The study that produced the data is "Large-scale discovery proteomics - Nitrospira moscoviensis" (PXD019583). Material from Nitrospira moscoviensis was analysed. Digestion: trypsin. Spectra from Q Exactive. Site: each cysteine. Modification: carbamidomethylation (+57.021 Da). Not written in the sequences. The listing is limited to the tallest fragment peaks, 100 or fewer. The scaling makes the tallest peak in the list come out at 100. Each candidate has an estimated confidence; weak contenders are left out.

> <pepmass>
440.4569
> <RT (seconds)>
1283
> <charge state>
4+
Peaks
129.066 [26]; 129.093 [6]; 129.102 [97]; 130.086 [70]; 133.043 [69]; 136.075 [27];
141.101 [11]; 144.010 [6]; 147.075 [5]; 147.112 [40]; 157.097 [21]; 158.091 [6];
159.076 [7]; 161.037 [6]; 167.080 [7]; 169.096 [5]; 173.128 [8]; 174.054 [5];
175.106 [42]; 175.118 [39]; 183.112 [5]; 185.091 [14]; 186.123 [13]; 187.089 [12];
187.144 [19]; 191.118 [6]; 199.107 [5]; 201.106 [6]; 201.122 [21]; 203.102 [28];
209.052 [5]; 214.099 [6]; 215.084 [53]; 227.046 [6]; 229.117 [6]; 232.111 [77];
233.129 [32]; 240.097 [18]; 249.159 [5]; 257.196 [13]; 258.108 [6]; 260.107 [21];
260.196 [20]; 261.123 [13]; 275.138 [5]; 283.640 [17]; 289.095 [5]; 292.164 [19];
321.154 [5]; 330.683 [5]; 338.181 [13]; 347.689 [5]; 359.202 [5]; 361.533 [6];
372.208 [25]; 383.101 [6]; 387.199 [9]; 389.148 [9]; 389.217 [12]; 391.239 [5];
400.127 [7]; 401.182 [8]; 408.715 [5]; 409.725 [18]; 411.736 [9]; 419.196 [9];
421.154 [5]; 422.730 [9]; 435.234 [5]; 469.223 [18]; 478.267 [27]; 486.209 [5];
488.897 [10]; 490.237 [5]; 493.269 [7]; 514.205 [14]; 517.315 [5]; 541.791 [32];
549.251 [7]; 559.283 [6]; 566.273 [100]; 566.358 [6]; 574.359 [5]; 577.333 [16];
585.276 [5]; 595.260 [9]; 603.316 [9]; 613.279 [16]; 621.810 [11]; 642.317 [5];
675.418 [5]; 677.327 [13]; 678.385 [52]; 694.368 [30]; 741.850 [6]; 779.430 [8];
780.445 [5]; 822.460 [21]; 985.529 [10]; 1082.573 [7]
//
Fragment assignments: 175.118 is y1 +R; 338.181 is y2 +Y; 469.223 is y3 +M; 566.273 is y4 +P; 283.640 is y4²⁺; 694.368 is y5 +K; 347.689 is y5²⁺; 822.460 is y6 +K; 411.736 is y6²⁺; 985.529 is y7 +Y; 493.269 is y7²⁺; 1082.573 is y8 +P; 541.791 is y8²⁺; 361.533 is y8³⁺; 621.810 is y9²⁺ +C; 260.107 is b2 +CV; 389.148 is b3 +E; 158.091 is y1-NH3; 321.154 is y2-NH3; 549.251 is y4-NH3; 677.327 is y10-NH3²⁺; 741.850 is y11-NH3²⁺; 133.043 is a1; 232.111 is a2; 389.217 is int PYK; 421.154 is int CPY; 517.315 is int PYKK; 136.075 is imm(Y)
Peptide: CVEQCPYKKPMYR
Probability correct: 0.99
Also possible: n/a
Mods: only the fixed ones
Formula: C76H119N21O21S3
Calculated monoisotopic mass: 1757.8052 Da
Mass error: -3.8 ppm
Share of listed intensity explained: 36%
Bond coverage: 11 of 12
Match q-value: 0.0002
Species: Nitrospira moscoviensis